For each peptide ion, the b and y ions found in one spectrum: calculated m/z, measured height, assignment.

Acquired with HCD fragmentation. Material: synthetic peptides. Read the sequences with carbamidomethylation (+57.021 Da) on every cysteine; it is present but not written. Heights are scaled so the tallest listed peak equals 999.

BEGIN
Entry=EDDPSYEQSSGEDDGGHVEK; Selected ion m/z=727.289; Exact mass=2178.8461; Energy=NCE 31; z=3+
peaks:
(147.113 531) y1,
(245.077 233) b2,
(276.155 244) y2,
(360.104 180) b3,
(375.224 251) y3,
(428.693 183) y8^2,
(521.725 317) y10^2,
(565.241 269) y11^2,
(608.757 242) y12^2,
(626.326 802) y6,
(672.787 234) y13^2,
(737.308 263) y14^2,
(741.353 484) y7,
(818.840 493) y15^2,
(836.294 199) b7,
(856.380 777) y8,
(862.356 206) y16^2,
(910.882 886) y17^2,
(1042.444 999) y10,
(1129.476 605) y11,
(1216.508 751) y12,
(1344.566 208) y13
END

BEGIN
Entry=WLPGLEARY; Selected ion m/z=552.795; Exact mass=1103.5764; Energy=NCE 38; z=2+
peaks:
(182.081 195) y1,
(300.171 41) b2,
(338.182 11) y2,
(403.214 253) y7^2,
(409.219 177) y3,
(538.262 111) y4,
(651.346 129) y5,
(708.367 526) y6,
(805.420 999) y7,
(918.504 29) y8
END

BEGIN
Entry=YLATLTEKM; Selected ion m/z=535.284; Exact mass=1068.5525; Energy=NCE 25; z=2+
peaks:
(150.058 35) y1,
(277.155 458) b2,
(278.153 102) y2,
(348.192 90) b3,
(397.210 10) y7^2,
(449.239 34) b4,
(453.752 12) y8^2,
(460.758 14) b8^2,
(508.244 98) y4,
(562.324 18) b5,
(621.328 91) y5,
(722.375 208) y6,
(793.412 999) y7,
(906.496 102) y8,
(920.509 17) b8
END

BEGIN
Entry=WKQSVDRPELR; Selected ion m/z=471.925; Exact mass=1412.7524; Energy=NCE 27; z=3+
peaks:
(175.119 40) y1,
(288.203 29) y2,
(315.182 40) b2,
(335.703 71) y5^2,
(442.751 14) y7^2,
(443.240 41) b3,
(486.267 192) y8^2,
(514.298 30) y4,
(550.296 999) y9^2,
(614.344 393) y10^2,
(670.399 12) y5,
(744.367 7) b6
END

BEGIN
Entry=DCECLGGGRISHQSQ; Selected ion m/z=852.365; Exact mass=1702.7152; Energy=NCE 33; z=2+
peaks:
(147.076 389) y1,
(234.108 169) y2,
(276.065 999) b2,
(362.167 74) y3,
(405.107 519) b3,
(499.226 146) y4,
(565.138 148) b4,
(586.258 69) y5,
(699.342 43) y6,
(735.814 46) b13^2,
(855.443 39) y7
END

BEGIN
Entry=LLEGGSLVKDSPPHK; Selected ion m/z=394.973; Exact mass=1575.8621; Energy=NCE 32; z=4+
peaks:
(147.113 999) y1,
(227.175 288) b2,
(239.642 62) y4^2,
(284.172 327) y2,
(381.224 409) y3,
(404.719 230) y7^2,
(454.253 340) y8^2,
(478.277 653) y4,
(510.795 79) y9^2,
(554.311 144) y10^2,
(565.309 325) y5,
(611.333 347) y12^2,
(675.854 155) y13^2,
(680.336 483) y6,
(808.431 377) y7,
(907.500 138) y8
END

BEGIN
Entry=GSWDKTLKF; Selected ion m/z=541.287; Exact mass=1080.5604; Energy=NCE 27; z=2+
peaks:
(145.061 150) b2,
(166.086 999) y1,
(294.181 390) y2,
(331.140 63) b3,
(446.167 141) b4,
(458.748 216) b8^2,
(469.261 651) y7^2,
(508.313 97) y4,
(512.777 373) y8^2,
(574.262 91) b5,
(636.408 228) y5,
(675.310 178) b6,
(751.435 387) y6,
(788.394 703) b7,
(916.489 210) b8,
(937.514 244) y7
END

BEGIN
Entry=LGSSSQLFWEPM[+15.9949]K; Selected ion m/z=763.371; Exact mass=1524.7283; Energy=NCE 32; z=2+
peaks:
(147.113 117) y1,
(171.113 212) b2,
(258.145 97) b3,
(294.148 86) y2,
(391.201 999) y3,
(432.209 19) b5,
(520.244 154) y4,
(560.267 69) b6,
(673.352 39) b7,
(706.323 176) y5,
(853.391 243) y6,
(966.475 126) y7,
(1006.499 21) b9,
(1094.534 42) y8,
(1135.542 40) b10,
(1181.566 55) y9,
(1412.651 55) y12
END

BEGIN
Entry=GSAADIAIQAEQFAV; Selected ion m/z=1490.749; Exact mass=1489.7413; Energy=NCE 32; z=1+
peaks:
(287.135 145) b4,
(402.162 349) b5,
(515.246 419) b6,
(586.283 999) b7,
(699.367 372) b8,
(827.426 83) b9,
(898.463 145) b10
END

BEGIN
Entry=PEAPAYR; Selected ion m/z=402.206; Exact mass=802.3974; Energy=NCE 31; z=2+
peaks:
(175.119 213) y1,
(227.103 669) b2,
(253.640 62) y4^2,
(298.140 182) b3,
(338.182 30) y2,
(409.219 43) y3,
(506.272 787) y4,
(577.309 999) y5,
(706.352 825) y6
END